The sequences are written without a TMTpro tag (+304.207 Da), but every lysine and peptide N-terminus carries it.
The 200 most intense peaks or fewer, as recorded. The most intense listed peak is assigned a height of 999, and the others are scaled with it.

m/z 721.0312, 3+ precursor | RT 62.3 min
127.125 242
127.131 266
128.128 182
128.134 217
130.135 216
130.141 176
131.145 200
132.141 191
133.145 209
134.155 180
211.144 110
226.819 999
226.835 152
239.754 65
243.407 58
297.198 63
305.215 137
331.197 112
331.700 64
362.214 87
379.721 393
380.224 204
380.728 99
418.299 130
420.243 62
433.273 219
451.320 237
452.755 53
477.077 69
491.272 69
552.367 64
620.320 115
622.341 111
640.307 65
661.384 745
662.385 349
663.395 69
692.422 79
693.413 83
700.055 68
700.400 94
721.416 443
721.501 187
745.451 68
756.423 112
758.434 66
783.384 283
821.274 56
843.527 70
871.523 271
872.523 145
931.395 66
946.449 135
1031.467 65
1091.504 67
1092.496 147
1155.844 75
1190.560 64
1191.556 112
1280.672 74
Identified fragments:
127.125 → tag reporter
127.131 → tag reporter
128.128 → tag reporter
128.134 → tag reporter
130.135 → tag reporter
130.141 → tag reporter
131.145 → tag reporter
132.141 → tag reporter
133.145 → tag reporter
134.155 → tag reporter
305.215 → cleaved tag
420.243 → b1
451.320 → y1
491.272 → y6^2
552.367 → y2
620.320 → b3
692.422 → y4-64
756.423 → y4
783.384 → b4
946.449 → b5
Matches: {"DEAYYFSPQGM(+15.99)TK": "99%"}
Modifications: oxidation on M11
Calculated mass: 2160.0695 Da
Precursor mass error: +1.1 ppm
Share of listed intensity explained: 34%
Protein: Putative sporulation protein R (Bd0231, Q6MR68)
Residues: 255-267
Order not shown by the fragments: E2-A3, F6-S7, P8-Q9, G10-M11

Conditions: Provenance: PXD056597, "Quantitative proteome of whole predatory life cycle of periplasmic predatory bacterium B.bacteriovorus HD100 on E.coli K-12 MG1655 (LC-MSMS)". Organism of origin: Bdellovibrio bacteriovorus HD100. Sample details: strain: HD100 and K-12 MG1655; material: cell pellet; genotype: wild type; medium: Ca/HEPES buffer. Digestion: trypsin. What were the spectra measured on? Orbitrap Fusion Lumos.